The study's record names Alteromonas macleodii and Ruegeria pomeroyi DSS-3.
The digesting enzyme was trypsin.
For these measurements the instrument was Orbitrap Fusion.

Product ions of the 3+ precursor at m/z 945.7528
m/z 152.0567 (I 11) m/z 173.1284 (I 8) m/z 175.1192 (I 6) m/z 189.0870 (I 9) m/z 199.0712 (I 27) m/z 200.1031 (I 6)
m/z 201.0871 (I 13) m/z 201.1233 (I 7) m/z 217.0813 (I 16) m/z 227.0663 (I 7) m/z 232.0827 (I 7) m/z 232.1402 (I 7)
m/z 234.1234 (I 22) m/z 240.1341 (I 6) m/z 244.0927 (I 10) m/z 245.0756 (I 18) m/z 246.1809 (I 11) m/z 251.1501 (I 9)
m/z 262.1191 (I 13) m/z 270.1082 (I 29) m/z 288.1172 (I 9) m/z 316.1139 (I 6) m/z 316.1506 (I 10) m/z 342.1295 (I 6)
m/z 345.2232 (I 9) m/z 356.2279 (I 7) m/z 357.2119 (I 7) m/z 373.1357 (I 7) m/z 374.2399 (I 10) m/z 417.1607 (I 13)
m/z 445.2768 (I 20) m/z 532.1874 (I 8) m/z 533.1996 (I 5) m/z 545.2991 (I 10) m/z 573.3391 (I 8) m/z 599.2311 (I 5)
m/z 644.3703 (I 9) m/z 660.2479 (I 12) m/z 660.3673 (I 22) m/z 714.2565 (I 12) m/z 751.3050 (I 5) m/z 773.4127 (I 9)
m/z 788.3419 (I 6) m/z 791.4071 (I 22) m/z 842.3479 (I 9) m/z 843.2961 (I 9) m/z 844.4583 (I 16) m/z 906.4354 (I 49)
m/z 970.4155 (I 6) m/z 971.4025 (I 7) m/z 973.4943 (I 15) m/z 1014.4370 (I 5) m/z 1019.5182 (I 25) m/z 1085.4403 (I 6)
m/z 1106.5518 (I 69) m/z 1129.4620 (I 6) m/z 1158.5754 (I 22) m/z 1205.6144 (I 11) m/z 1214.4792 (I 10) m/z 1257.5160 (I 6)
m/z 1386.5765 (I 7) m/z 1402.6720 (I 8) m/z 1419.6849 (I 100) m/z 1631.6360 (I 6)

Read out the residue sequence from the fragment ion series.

Precursor m/z = 945.7528, charge = 3+, neutral mass = 2834.237 Da.

y ladder as read from the C-terminus, with water plus a proton (19.018) as the base:
y2 246.1809: +227.1631 = perhaps K + V (order unknown)
y3 374.2399: +128.0590 = Q
y4 445.2768: +71.0369 = A
y5 573.3391: +128.0623 = Q
y6 660.3673: +87.0282 = S
y7 791.4071: +131.0398 = M
y8 906.4354: +115.0283 = D
y9 1019.5182: +113.0828 = L/I
y10 1106.5518: +87.0336 = S
y11 1205.6144: +99.0626 = V
From the last y ion to the whole peptide (MH+): 1629.63 = a gap that this step does not resolve

b series, read from the N-terminus, beginning at a proton (1.007):
b2 217.0813: +216.0740 = perhaps D + T, or E + S (order unknown)
b3 288.1172: +71.0359 = A
b4 417.1607: +129.0435 = E
b5 532.1874: +115.0267 = D
b6 660.2479: +128.0605 = Q
b7 788.3419: +128.0940 = K
b9 1014.4370: +226.0951 = perhaps E + P (order unknown)
b10 1129.4620: +115.0250 = D
b11 1257.5160: +128.0540 = Q
b12 1386.5765: +129.0605 = E

Across the two ladders, b 1386.5765 to the complement of y 1205.6144: 244.06 = perhaps D + E (order unknown)

Putting the steps together: [216.0740 Da]AEDQK[226.0951 Da]DQE[244.06 Da]VSLDMSQAQ[227.1631 Da]. This is not a full sequence. L = Leu or Ile.

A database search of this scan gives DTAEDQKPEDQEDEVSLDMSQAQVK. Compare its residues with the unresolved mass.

Gap 216.0740 -> DT (216.075)
Gap 226.0951 -> PE (226.095)
Gap 244.06 -> DE (244.070)
Gap 227.1631 -> VK (227.163)
Whole peptide: calculated 2834.240 Da, measured 2834.237.

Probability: 99%
Peaks accounted for:
173.1284  internal SL-CO
189.0870  a2
199.0712  b2-H2O
200.1031  internal QA
201.0871  internal AE
201.1233  internal SL
217.0813  b2
227.0663  internal ED-H2O
244.0927  internal DQ
245.0756  internal ED
246.1809  y2
270.1082  b3-H2O
288.1172  b3
316.1139  internal AED
316.1506  internal EVS
342.1295  internal PED
356.2279  y3-H2O
357.2119  y3-NH3
373.1357  internal EDQ
374.2399  y3
417.1607  b4
445.2768  y4
532.1874  b5
573.3391  y5
599.2311  internal PEDQE
660.2479  b6
660.3673  y6
714.2565  internal PEDQED
751.3050  b13²⁺
788.3419  b7
791.4071  y7
906.4354  y8
1014.4370  b9
1019.5182  y9
1106.5518  y10
1129.4620  b10
1205.6144  y11
1257.5160  b11
1386.5765  b12